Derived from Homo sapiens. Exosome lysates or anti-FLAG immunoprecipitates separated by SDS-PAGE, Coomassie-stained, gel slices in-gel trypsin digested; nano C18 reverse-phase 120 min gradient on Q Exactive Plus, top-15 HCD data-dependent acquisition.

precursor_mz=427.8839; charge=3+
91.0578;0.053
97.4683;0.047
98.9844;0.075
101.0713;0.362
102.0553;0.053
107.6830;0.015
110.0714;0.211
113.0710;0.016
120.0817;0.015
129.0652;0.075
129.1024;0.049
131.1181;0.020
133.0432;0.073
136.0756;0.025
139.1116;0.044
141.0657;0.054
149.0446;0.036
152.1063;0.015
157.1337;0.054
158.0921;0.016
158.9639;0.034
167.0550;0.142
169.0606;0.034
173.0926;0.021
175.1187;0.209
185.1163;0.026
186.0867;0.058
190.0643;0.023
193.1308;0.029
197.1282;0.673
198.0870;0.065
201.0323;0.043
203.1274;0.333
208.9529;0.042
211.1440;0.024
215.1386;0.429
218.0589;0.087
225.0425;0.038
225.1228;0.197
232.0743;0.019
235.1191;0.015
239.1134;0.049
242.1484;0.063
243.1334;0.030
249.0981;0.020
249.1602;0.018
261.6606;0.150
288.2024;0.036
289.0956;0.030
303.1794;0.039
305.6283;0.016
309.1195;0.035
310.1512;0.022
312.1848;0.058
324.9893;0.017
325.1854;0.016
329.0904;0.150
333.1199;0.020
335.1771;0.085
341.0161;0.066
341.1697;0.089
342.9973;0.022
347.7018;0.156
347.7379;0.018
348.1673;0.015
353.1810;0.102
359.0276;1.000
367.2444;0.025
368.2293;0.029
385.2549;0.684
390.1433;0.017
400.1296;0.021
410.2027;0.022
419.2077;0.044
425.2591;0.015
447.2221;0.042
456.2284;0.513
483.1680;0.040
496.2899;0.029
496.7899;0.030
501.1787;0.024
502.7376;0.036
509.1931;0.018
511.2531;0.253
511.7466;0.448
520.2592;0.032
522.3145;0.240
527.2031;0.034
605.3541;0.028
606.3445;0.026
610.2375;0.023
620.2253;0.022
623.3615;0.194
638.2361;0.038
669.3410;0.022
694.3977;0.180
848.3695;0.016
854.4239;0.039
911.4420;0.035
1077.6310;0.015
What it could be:
1) ELQGC(+57.02)ATHPLR [confident]
PTMs: carbamidomethylation on C5 | Chemical formula: C53H88N18O17S | Theoretical neutral mass: 1280.6296 Da | Mass error: +0.2 ppm | Share of listed intensity explained: 57% | Protein: Rho guanine nucleotide exchange factor 40 (ARHGEF40, Q8TER5) | Stretches of unproven order: E1-L2
Fragment annotation: 101.0713 -> Imm-Q | 102.0553 -> a1 | 110.0714 -> Imm-H | 133.0432 -> Imm-C(cam) | 158.0921 -> y1-NH3 | 173.0926 -> internal AT | 175.1187 -> y1 | 186.0867 -> internal QG | 190.0643 -> internal GC(+57.02)-CO | 193.1308 -> y3++ | 211.1440 -> internal PL | 215.1386 -> a2 | 218.0589 -> internal GC(+57.02) | 225.1228 -> b2-H2O | 232.0743 -> internal C(+57.02)A | 235.1191 -> internal HP | 239.1134 -> internal TH | 242.1484 -> internal LQ | 243.1334 -> b2 | 261.6606 -> y4++ | 288.2024 -> y2 | 289.0956 -> internal GC(+57.02)A | 303.1794 -> y5-H2O++ | 310.1512 -> internal ATH | 312.1848 -> y5++ | 333.1199 -> internal C(+57.02)AT | 347.7018 -> y6++ | 353.1810 -> b3-H2O | 367.2444 -> y3-H2O | 368.2293 -> y3-NH3 | 385.2549 -> y3 | 390.1433 -> internal GC(+57.02)AT | 410.2027 -> b4-H2O | 419.2077 -> y7-NH3++ | 447.2221 -> y8-H2O++ | 456.2284 -> y8++ | 511.2531 -> y9-H2O++ | 511.7466 -> y9-NH3++ | 520.2592 -> y9++ | 522.3145 -> y4 | 605.3541 -> y5-H2O | 623.3615 -> y5 | 694.3977 -> y6 | 854.4239 -> y7 | 911.4420 -> y8